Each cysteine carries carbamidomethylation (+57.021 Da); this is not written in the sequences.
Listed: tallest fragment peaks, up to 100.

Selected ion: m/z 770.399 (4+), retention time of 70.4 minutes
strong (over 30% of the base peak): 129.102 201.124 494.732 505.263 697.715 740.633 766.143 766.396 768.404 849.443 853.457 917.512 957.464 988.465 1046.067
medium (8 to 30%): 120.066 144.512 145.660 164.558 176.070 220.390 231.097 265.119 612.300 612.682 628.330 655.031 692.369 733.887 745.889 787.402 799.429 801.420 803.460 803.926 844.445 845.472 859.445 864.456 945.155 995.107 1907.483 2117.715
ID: DLNEIRSELKGLHTVKQEPDDGVKQET
How sure: 0.90
Mods: none
Elemental formula: C130H216N38O48
Calculated monoisotopic mass: 3077.5629 Da
Cleavages seen: 10 of 26
Source protein: AT-rich interactive domain-containing protein 4A isoform X2 (LOC113504862, A0A7E5WQX1)
Organism: Trichoplusia ni
Order not shown by the fragments: D1-E8, L9-G11, L12-H13, Q17-E18, P19-D20, D21-V23, K24-E26
What each peak is: 120.066 y1, 505.263 y4, 988.465 y9, 494.732 y9(2+), 787.402 y14(2+), 957.464 b8, 628.330 b11(2+), 803.926 b14(2+), 853.457 b15(2+), 917.512 b16(2+), 1046.067 b18(2+), 697.715 b18(3+), 768.404 b20(3+), 231.097 y2-18, 844.445 b15-18(2+), 201.124 a2, 766.143 precursor-17(4+), 612.300 PDDGVK internal, 766.396 precursor-17(4+) iso1

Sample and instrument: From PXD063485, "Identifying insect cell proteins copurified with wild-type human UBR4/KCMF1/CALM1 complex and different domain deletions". In terms of species, the sample is from Trichoplusia ni. Protease: Asp-N. Instrument: Orbitrap Exploris 480; fragmentation: HCD.